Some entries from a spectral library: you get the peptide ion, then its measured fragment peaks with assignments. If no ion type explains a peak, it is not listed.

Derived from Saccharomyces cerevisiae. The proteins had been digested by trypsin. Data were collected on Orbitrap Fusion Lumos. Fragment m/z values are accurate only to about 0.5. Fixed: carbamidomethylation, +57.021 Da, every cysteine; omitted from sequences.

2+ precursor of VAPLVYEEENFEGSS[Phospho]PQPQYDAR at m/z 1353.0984
228.1 195 y2-H2O
246.2 521 y2
268.1 243 b3
353.2 155 a4
361.1 170 y3
381.1 202 b4
524.2 209 y4
652.2 157 y5
749.3 999 y6
750.4 331 y6 M+1
974.5 746 y8
975.4 487 y8 M+1
Estimated probability: 0.90
Lower-ranked matches: VAPLVYEEENFEGS[Phospho]SPQPQYDAR, probability 0.05